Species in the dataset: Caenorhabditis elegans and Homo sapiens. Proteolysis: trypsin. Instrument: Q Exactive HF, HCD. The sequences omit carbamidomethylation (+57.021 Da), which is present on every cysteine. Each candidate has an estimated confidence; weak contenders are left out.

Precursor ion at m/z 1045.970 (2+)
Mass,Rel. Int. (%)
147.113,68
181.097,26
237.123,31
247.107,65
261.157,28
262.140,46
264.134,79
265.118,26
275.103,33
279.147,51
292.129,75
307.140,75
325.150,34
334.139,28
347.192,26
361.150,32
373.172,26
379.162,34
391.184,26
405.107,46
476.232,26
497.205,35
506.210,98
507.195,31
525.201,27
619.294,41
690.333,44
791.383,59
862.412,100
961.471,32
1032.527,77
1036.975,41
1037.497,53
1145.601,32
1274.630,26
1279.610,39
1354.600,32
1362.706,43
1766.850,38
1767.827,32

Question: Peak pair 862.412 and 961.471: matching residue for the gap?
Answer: The match is valine (V): gap 99.059, residue mass 99.068.

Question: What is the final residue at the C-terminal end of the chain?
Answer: Lysine, symbol K.

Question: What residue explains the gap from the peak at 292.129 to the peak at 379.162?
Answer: A residue mass of 87.032, that of serine (S), matches the observed gap of 87.033.

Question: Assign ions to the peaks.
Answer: {"y8": 862.412, "y4": 506.210, "a2": 264.134, "y10": 1032.527, "b2": 292.129, "y1": 147.113, "y7": 791.383, "y2": 262.140, "CDE internal": 405.107, "y6": 690.333, "parent-18^2+": 1036.975, "y5": 619.294, "b3": 379.162, "b2-17": 275.103, "y11": 1145.601, "y9": 961.471, "b3-18": 361.150, "b4-17": 525.201, "y3": 391.184, "y3-18": 373.172, "y12": 1274.630}

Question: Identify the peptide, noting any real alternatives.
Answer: QYSYCDEIAVATAIDEDK
P(correct): 0.99

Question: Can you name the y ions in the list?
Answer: y1, y2, y3, y4, y5, y6, y7, y8, y9, y10, y11 and y12.

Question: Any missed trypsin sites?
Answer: Zero missed sites.